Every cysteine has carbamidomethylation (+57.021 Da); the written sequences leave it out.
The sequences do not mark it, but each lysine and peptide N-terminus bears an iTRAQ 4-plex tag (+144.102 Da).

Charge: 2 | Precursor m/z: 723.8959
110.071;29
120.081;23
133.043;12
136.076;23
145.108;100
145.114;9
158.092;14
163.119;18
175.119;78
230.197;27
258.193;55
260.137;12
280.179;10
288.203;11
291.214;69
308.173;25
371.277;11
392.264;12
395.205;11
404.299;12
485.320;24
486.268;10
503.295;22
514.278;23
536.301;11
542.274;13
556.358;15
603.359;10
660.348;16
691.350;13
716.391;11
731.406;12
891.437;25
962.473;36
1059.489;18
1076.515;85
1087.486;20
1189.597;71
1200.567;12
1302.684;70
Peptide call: LINACVENTLR (very strong)
Monoisotopic mass: 1445.7782 Da | Intensity explained: 59% | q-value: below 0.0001 | Taxon: Mus musculus | Precursor neutral mass: 1445.777 Da
Annotation: 145.108 is intact tag, 1076.515 is y9, 175.119 is y1, 1189.597 is y10, 258.193 is b1, 962.473 is y8, 230.197 is a1, 891.437 is y7, 485.320 is b3, 503.295 is y4, 1059.489 is y9-NH3, 556.358 is b4, 158.092 is y1-NH3, 731.406 is y6, 133.043 is imm C(cam), 371.277 is b2, 288.203 is y2, 716.391 is b5, 486.268 is y4-NH3

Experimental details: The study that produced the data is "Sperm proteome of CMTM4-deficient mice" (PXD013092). Derived from Mus musculus. The proteins were cleaved with trypsin. Which instrument? Q Exactive.